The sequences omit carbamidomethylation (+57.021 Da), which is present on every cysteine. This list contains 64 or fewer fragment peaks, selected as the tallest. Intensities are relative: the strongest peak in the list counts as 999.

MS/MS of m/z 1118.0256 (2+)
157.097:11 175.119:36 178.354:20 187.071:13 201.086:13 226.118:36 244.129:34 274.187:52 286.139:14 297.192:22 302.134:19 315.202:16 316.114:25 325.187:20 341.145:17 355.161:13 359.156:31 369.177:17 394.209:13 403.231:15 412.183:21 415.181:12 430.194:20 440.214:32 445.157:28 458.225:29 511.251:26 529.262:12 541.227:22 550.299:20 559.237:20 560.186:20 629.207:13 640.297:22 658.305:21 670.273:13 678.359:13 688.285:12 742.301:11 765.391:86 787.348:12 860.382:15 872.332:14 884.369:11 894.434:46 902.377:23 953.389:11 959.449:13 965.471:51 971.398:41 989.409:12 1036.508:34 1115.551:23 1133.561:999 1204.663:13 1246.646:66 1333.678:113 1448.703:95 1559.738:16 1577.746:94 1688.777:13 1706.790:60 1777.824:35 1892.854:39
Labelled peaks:
- y1 +R, 175.119
- y2 +V, 274.187
- y3 +E, 403.231
- y4 +F, 550.299
- y5 +Q, 678.359
- y6 +S, 765.391
- y7 +E, 894.434
- y8 +A, 965.471
- y9 +A, 1036.508
- y10 +P, 1133.561
- y11 +I, 1246.646
- y12 +S, 1333.678
- y13 +D, 1448.703
- y14 +E, 1577.746
- y15 +E, 1706.790
- y16 +A, 1777.824
- y17 +D, 1892.854
- b2 +VG, 157.097
- b3 +S, 244.129
- b5 +VD, 458.225
- b6 +A, 529.262
- b7 +E, 658.305
- b8 +E, 787.348
- b9 +D, 902.377
- b10 +S, 989.409
- y10-18, 1115.551
- y14-18, 1559.738
- y15-18, 1688.777
- b3-18, 226.118
- b4-18, 325.187
- b5-18, 440.214
- b6-18, 511.251
- b7-18, 640.297
- b9-18, 884.369
- b10-18, 971.398
- DA internal, 187.071
- AE internal, 201.086
- VDA internal, 286.139
- SVD internal, 302.134
- DAE internal, 316.114
- GSVD internal, 359.156
- PAAE internal, 369.177
- VDAE internal, 415.181
- DAEE internal, 445.157
Ranking:
1. VGSVDAEEDSIPAAESQFEVR (confidence 99%)
Chemical formula: C94H147N25O38; Calculated monoisotopic mass: 2234.0339 Da; Mass error: +1.2 ppm; Backbone bonds with an ion: 19 of 20; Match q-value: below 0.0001; Residues whose order the peaks leave open: V1-G2

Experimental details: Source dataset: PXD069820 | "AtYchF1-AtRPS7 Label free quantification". The analysed material came from Arabidopsis thaliana. The sample: material: whole seedlings; time: 11 days old. Digested with trypsin. Instrument = Orbitrap Fusion Lumos; fragmentation = HCD.